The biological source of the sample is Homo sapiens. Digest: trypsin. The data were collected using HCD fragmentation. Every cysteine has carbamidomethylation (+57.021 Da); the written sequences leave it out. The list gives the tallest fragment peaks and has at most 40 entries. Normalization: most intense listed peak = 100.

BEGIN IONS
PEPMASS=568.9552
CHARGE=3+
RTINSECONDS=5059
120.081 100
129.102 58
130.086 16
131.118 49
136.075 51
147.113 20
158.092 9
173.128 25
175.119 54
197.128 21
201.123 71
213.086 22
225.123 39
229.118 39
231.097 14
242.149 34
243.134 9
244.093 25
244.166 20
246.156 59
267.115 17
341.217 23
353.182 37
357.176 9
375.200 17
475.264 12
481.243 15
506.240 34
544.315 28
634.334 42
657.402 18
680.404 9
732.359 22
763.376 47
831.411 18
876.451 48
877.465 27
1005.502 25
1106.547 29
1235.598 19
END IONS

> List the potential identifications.
IQDLETELEKMEAR
Conf.: very high

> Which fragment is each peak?
175.119 -> y1; 246.156 -> y2; 375.200 -> y3; 506.240 -> y4; 634.334 -> y5; 763.376 -> y6; 876.451 -> y7; 1005.502 -> y8; 1106.547 -> y9; 1235.598 -> y10; 732.359 -> y12^2+; 242.149 -> b2; 357.176 -> b3; 158.092 -> y1-NH3; 225.123 -> b2-NH3